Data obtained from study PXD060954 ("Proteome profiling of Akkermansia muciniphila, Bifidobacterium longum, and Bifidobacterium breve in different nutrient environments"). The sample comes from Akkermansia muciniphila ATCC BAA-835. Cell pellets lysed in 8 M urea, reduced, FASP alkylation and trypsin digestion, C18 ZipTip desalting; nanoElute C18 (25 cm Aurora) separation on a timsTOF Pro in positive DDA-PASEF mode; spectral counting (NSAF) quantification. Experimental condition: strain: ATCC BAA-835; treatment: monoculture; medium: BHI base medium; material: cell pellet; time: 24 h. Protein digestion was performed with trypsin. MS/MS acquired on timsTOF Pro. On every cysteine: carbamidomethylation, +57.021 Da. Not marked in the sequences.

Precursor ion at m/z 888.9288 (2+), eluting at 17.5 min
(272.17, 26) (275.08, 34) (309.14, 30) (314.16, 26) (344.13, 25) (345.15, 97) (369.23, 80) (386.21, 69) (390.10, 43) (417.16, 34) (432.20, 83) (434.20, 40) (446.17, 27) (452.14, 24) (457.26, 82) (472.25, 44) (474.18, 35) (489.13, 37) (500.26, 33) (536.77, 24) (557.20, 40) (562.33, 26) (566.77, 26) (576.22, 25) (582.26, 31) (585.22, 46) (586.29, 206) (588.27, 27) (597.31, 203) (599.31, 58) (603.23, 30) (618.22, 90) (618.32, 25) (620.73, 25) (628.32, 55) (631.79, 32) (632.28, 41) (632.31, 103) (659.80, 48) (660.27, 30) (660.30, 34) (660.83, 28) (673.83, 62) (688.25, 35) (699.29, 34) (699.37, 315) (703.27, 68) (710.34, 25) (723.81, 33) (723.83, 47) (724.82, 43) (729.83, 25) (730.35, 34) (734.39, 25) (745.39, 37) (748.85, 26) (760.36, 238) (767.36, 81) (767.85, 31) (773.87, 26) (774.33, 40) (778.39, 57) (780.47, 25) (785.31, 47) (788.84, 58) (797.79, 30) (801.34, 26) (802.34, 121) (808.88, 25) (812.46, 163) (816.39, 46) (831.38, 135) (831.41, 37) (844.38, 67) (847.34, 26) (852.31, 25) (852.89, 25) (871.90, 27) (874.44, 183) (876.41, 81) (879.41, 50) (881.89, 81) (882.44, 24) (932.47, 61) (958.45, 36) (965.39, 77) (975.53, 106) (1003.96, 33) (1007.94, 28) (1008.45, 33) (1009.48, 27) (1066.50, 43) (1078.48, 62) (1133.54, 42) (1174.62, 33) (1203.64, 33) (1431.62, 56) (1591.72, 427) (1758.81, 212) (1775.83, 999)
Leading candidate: AICNDEVYIIEANPR (secure, 99%)
Modified residues: only the fixed ones
Molecular formula: C76H121N21O26S
Mass error: -4.6 ppm
Share of listed intensity explained: 22%
Protein match: Carbamoyl phosphate synthase large chain (carB, B2UPH5)
Taxon: Akkermansia muciniphila
Observed mass: 1775.843 Da
Peaks accounted for:
m/z 272.17: y2
m/z 345.15: b3
m/z 386.21: y3
m/z 390.10: int CND
m/z 457.26: y4
m/z 557.20: b5-17
m/z 586.29: y5
m/z 699.37: y6
m/z 703.27: b6
m/z 785.31: b7-17
m/z 802.34: b7
m/z 812.46: y7
m/z 965.39: b8
m/z 975.53: y8
m/z 1078.48: b9
m/z 1203.64: y10